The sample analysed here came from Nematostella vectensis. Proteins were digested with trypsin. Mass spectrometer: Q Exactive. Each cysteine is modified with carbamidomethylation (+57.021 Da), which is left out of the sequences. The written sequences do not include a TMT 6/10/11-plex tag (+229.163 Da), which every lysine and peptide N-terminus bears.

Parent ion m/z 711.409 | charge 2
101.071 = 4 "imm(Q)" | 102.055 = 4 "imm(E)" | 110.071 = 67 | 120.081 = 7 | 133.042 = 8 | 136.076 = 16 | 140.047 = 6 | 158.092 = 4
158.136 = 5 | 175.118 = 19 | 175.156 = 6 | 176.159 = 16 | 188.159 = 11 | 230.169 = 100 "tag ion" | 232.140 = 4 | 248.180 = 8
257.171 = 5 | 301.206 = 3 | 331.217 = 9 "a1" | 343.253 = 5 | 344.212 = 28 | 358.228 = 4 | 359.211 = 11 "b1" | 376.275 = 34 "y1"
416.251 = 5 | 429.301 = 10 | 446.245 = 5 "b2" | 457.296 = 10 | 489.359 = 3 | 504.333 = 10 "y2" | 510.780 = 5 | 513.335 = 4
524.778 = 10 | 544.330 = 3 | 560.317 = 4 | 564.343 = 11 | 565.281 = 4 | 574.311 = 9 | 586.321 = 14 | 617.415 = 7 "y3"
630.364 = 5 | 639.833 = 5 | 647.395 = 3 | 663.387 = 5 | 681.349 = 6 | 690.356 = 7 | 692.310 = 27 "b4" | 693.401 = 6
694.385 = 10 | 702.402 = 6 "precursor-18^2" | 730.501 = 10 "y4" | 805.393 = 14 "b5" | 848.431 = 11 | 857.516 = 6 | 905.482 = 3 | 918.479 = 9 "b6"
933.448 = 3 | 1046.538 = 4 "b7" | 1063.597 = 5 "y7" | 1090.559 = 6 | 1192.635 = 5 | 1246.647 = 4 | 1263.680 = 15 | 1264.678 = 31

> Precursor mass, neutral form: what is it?
1420.803 Da. Working: subtract the proton mass 1.00728 from the m/z, then multiply by 2.

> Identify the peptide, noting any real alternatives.
- ESMDLIQK	99%